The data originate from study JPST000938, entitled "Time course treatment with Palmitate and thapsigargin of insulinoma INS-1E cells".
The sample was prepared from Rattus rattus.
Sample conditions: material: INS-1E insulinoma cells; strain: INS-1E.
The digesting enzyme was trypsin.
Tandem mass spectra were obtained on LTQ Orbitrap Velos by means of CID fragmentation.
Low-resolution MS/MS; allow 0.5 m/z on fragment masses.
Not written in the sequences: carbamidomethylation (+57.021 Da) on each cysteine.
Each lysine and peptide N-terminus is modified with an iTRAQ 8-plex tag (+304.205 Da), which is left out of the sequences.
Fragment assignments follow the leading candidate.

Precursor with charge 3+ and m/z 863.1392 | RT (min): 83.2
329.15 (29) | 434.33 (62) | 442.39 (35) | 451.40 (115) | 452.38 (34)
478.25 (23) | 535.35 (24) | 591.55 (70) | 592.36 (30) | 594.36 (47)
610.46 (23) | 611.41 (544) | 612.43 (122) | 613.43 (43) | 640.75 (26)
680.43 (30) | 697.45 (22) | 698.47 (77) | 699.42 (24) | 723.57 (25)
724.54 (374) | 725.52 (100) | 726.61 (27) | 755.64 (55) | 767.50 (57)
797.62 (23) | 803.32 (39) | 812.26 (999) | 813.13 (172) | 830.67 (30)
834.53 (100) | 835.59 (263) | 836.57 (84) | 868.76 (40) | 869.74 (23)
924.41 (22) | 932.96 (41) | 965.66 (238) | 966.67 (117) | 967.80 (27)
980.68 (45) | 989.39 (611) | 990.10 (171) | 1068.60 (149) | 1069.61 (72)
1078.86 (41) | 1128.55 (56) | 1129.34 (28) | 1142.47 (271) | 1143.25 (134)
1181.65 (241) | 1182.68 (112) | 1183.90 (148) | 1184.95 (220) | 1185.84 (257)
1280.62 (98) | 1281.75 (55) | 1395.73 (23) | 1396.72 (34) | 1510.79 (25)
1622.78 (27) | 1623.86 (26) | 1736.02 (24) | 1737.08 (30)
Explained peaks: 451.40 [y1]; 611.41 [y2]; 724.54 [y3]; 965.66 [y5]; 1078.86 [y6]; 535.35 [b2]; 698.47 [b3]; 1068.60 [b6]; 1181.65 [b7]; 1280.62 [b8]; 1395.73 [b9]; 755.64 [b10++]; 1622.78 [b11]; 812.26 [b11++]; 1736.02 [b12]; 868.76 [b12++]; 989.39 [b14++]; 594.36 [y2-NH3]; 834.53 [y4-H2O]; 835.59 [y4-NH3]; 680.43 [b3-H2O]; 452.38 [y1 isotope]; 612.43 [y2 isotope]; 699.42 [b3 isotope]; 725.52 [y3 isotope]; 836.57 [y4-NH3 isotope]; 966.67 [y5 isotope]; 1069.61 [b6 isotope]; 1182.68 [b7 isotope]; 1281.75 [b8 isotope]; 1623.86 [b11 isotope]; 1737.08 [b12 isotope]
Call: ETYCPLIVDNLLQLCK (confidence 0.99)
Mods: only the fixed ones
Precursor error: -2.1 ppm
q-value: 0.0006
From protein: Large ribosomal subunit protein mL37 (Mrpl37, Q6AXT0)
Position in protein: 174-189